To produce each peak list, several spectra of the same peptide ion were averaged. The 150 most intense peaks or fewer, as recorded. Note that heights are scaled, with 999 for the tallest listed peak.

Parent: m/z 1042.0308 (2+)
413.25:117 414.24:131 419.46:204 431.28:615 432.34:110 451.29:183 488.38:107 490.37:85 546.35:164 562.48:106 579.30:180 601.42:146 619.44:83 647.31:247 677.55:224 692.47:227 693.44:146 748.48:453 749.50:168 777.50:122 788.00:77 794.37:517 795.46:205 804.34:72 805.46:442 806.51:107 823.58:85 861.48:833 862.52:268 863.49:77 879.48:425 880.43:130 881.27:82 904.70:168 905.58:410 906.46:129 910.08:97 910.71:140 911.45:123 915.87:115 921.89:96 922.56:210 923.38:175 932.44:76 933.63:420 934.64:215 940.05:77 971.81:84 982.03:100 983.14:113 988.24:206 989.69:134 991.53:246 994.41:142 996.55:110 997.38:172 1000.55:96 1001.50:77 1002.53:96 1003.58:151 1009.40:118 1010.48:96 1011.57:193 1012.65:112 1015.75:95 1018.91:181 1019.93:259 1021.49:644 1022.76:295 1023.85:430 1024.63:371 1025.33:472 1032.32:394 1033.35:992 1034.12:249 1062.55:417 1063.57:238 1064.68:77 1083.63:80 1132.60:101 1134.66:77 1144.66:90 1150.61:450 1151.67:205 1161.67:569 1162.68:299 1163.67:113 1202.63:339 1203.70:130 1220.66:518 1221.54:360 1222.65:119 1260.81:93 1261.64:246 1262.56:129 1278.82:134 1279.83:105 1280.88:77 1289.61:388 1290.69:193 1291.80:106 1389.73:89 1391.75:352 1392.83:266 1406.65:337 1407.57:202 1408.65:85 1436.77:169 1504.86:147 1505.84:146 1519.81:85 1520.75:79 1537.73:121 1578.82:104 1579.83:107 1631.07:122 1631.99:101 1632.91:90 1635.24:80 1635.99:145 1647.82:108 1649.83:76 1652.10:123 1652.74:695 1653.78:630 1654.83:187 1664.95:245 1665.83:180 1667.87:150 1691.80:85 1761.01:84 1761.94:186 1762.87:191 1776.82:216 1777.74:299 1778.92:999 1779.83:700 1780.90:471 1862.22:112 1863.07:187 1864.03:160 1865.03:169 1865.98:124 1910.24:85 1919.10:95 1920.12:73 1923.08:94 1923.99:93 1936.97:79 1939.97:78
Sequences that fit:
- (itraq8)-NC(cam)LLQEVQFTDQQR, probability 99%
Formula: C81[13C]7H143N26[15N]O29S; Matched intensity: 38%; Protein: Presequence protease 1, chloroplastic/mitochondrial (PREP1, Q9LJL3); Position in protein: 748-761; Residues the ladder does not order: Q12-R14
Fragment annotation: 413.25 y3-H2O; 414.24 y3-NH3; 431.28 y3; 432.34 y3 13C; 546.35 y4; 579.30 b2; 647.31 y5; 692.47 b3; 777.50 a4; 794.37 y6; 795.46 y6 13C; 805.46 b4; 806.51 b4 13C; 905.58 a5; 922.56 y7; 933.63 b5; 934.64 b5 13C; 1021.49 y8; 1033.35 p-H2O^2; 1062.55 b6; 1063.57 b6 13C; 1132.60 y9-H2O; 1150.61 y9; 1151.67 y9 13C; 1161.67 b7; 1162.68 b7 13C; 1289.61 b8; 1290.69 b8 13C; 1391.75 y11; 1392.83 y11 13C; 1436.77 b9; 1504.86 y12; 1505.84 y12 13C; 1519.81 b10-H2O; 1537.73 b10; 1647.82 y13-NH3; 1652.74 b11; 1653.78 b11 13C; 1664.95 y13; 1665.83 y13 13C

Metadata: The sample is from Arabidopsis thaliana. Fragmentation type: CID. Low-resolution MS/MS; allow 0.5 m/z on fragment masses.